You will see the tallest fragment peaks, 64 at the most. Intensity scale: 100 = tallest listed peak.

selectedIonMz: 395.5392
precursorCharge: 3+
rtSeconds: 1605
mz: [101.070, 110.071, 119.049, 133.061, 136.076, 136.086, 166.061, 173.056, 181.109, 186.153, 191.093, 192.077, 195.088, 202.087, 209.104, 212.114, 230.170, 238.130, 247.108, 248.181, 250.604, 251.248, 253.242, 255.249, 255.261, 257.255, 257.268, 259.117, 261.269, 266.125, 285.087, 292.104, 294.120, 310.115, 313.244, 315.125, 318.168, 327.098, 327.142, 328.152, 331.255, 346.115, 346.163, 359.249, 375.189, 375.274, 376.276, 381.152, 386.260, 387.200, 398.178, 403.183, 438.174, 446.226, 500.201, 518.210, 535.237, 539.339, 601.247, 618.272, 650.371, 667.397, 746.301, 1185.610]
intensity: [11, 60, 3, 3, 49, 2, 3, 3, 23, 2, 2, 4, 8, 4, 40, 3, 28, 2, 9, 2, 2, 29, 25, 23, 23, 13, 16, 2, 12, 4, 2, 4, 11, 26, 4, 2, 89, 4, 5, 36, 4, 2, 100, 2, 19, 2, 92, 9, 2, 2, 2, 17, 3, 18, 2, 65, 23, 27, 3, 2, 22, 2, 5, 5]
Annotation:
m/z 101.070: immonium Q
m/z 110.071: immonium H
m/z 136.076: immonium Y
m/z 173.056: internal-GD
m/z 181.109: a_2
m/z 191.093: b_2-H2O
m/z 195.088: internal-HG
m/z 209.104: b_2
m/z 230.170: intact tag
m/z 250.604: b_5-H2O²⁺
m/z 266.125: internal-AHG
m/z 310.115: internal-HGD
m/z 315.125: b_6-NH3²⁺
m/z 318.168: a_3
m/z 328.152: b_3-H2O
m/z 346.163: b_3
m/z 359.249: y_1-NH3
m/z 375.189: a_4
m/z 376.276: y_1
m/z 381.152: internal-AHGD
m/z 403.183: b_4
m/z 438.174: internal-HGDQ
m/z 500.201: b_5-H2O
m/z 518.210: b_5
m/z 539.339: y_2
m/z 650.371: y_3-NH3
m/z 667.397: y_3
Peptide call: HAHGDQYK(tmt)
Match probability: 99%
Chemical formula: C49[13C]4H78N15[15N]O15
Calculated mass: 1183.5937 Da
Error: +1.7 ppm
Intensity explained: 73%
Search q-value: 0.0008
From protein: Isocitrate dehydrogenase [NADP] (A0A3Q2C9H4)
Position in protein: 133-140
Species: Cyprinodon variegatus
Neutral mass: 1183.596 Da
Order taken from the database: H1-A2

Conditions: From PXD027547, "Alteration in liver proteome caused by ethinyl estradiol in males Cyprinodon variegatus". The sample derives from Cyprinodon variegatus. Sample conditions: run type: fraction series; material: liver; sex: male; TMT mix: 5 ethinyl estradiol 100 ng/L pools and 5 solvent control (DMSO) pools; time: 7 days exposure. Peptides were generated by digestion with trypsin. MS used: LTQ Orbitrap Elite.